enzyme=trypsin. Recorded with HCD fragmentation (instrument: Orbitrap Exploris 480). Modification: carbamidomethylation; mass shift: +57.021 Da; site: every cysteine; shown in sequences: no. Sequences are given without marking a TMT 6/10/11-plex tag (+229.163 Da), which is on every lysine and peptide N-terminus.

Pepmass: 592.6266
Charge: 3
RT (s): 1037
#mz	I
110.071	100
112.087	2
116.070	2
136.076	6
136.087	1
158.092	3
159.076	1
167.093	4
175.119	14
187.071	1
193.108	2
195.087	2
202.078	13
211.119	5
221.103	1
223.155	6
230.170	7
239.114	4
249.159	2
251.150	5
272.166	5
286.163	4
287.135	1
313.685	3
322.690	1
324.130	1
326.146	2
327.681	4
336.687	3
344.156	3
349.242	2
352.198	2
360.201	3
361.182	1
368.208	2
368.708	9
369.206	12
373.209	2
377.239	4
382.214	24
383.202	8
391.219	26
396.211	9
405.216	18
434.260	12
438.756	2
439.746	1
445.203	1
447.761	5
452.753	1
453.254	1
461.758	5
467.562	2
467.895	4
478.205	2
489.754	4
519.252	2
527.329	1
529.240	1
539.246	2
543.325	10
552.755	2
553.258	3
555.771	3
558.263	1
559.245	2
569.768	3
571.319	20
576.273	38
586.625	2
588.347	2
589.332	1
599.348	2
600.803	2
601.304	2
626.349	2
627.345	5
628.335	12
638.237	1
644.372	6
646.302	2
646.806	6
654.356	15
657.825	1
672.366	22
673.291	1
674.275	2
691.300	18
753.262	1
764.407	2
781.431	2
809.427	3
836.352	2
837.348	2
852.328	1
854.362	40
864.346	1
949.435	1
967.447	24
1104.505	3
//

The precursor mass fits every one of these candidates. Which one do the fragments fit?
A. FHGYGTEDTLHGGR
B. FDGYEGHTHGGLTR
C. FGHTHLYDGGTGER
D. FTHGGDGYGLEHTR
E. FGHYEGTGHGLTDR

FGHTHLYDGGTGER (C). Counting the matched b and y ions gives 5 for A, 2 for B, 20 for C, 6 for D and 5 for E.

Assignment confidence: 99%
Labelled peaks: 175.119 is y(1)+, 361.182 is y(3)+, 519.252 is y(5)+, 576.273 is y(6)+, 691.300 is y(7)+, 854.362 is y(8)+, 967.447 is y(9)+, 1104.505 is y(10)+, 552.755 is y(10)++, 377.239 is b(1)+, 434.260 is b(2)+, 571.319 is b(3)+, 286.163 is b(3)++, 672.366 is b(4)+, 336.687 is b(4)++, 809.427 is b(5)+, 405.216 is b(5)++, 461.758 is b(6)++, 600.803 is b(8)++, 657.825 is b(10)++, 158.092 is y(1)-NH3+, 287.135 is y(2)-NH3+, 344.156 is y(3)-NH3+, 445.203 is y(4)-NH3+, 558.263 is y(6)-H2O+, 559.245 is y(6)-NH3+, 673.291 is y(7)-H2O+, 674.275 is y(7)-NH3+, 836.352 is y(8)-H2O+, 949.435 is y(9)-H2O+, 654.356 is b(4)-H2O+, 327.681 is b(4)-H2O++, 396.211 is b(5)-H2O++, 452.753 is b(6)-H2O++, 349.242 is a(1)+, 543.325 is a(3)+, 644.372 is a(4)+, 781.431 is a(5)+, 586.625 is prec-H2O+++, 159.076 is internal GT, 167.093 is internal GH-CO, 187.071 is internal GE, 195.087 is internal GH, 211.119 is internal HT-CO, 221.103 is internal HT-H2O, 223.155 is internal HL-CO, 239.114 is internal HT, 251.150 is internal HL, 352.198 is internal THL, 529.240 is internal HLYD, 110.071 is imm. H, 112.087 is imm. R-NH3, 136.076 is imm. Y, 230.170 is intact tag, 453.254 is b(6)-H2O++ isotope, 553.258 is y(10)++ isotope, 601.304 is b(8)++ isotope